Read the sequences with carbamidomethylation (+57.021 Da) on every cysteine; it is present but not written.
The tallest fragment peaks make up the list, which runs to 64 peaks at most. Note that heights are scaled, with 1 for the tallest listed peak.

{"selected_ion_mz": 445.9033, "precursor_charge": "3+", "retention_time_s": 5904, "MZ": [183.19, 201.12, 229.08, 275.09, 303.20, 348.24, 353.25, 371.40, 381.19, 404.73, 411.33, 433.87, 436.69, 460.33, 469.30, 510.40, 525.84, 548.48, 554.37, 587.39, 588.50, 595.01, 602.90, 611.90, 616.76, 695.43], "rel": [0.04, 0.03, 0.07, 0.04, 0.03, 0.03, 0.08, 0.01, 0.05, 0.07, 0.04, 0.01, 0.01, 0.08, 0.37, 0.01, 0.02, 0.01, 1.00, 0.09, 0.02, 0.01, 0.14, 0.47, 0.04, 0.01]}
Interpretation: LDGLELFHPER(+10)
Conf.: 99%
Theoretical neutral mass: 1334.6858 Da | Mass error: +1.7 ppm | Matched intensity: 85% | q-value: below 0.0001 | Protein: Signal recognition particle protein (ffh, A0A0H3K7R7) | Residues: 280-290 | Species: Staphylococcus aureus | Stretches of unproven order: F7-H8, P9-R11
Assignments: y3 411.33 | y5 695.43 | y5++ 348.24 | y6++ 404.73 | y7++ 469.30 | y8++ 525.84 | y9++ 554.37 | y10++ 611.90 | b2 229.08 | y7-H2O++ 460.33 | y10-H2O++ 602.90 | b4-H2O 381.19 | a2 201.12

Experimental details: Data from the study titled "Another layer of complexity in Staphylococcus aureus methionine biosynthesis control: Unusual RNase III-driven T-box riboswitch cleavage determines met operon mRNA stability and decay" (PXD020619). The biological source of the sample is Staphylococcus aureus subsp. aureus str. Newman. Digestion was done with trypsin. Note that fragmentation was by CID. Fragment masses are of low resolution, good to about 0.5 m/z.